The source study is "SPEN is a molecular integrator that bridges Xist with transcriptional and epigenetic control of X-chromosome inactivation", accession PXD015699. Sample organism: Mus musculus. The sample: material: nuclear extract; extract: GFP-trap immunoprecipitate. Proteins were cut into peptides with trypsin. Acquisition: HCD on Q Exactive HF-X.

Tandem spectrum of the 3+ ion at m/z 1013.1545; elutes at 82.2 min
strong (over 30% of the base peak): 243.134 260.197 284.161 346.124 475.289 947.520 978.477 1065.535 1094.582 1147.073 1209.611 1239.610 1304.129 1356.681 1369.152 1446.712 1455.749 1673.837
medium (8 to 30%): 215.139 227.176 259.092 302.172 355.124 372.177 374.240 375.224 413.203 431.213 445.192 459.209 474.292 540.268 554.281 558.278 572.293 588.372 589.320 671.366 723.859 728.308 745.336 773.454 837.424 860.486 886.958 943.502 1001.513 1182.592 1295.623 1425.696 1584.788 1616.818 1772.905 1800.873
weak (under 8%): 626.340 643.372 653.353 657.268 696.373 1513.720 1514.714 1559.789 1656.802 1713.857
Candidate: STLEENAYEDIVGGLPKENPYEDVDLK (confidence 99%)
Chemical formula: C133H205N31O50; Precursor mass error: -1.1 ppm; Intensity explained: 56%; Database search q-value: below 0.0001; Protein: DENN domain-containing protein 2B (Dennd2b, Q924W7); Location: 478-504; Protein's organism: Mus musculus; Residues the ladder does not order: S1-L3, E9-D10, P16-N19, P20-E22, L26-K27
Ion assignments: 215.139 [int(TL)], 243.134 [int(LE)], 259.092 [int(EE)], 260.197 [y2], 284.161 [b3-H2O], 302.172 [b3], 372.177 [int(LEE)], 375.224 [y3], 413.203 [b4-H2O], 431.213 [b4], 474.292 [y4], 572.293 [y5-NH3], 589.320 [y5], 657.268 [b6-NH3], 723.859 [y12++], 728.308 [b7-NH3], 745.336 [b7], 837.424 [y15++], 886.958 [y16++], 943.502 [y17++], 978.477 [y8], 1065.535 [y19++], 1147.073 [y20++], 1182.592 [y21++], 1239.610 [y22++], 1295.623 [y23-NH3++], 1304.129 [y23++], 1446.712 [y12], 1559.789 [y13], 1616.818 [y14], 1656.802 [y15-NH3], 1673.837 [y15], 1772.905 [y16]
Looks chimeric with: LLSEEVFDFSSGQITQVK, charge 2, m/z 1014.02; its peaks: 227.176 [b2], 374.240 [y3], 475.289 [y4], 588.372 [y5], 671.366 [b6], 773.454 [y7], 860.486 [y8], 947.520 [y9], 1094.582 [y10], 1209.611 [y11], 1356.681 [y12], 1455.749 [y13], 1584.788 [y14], 1800.873 [y16]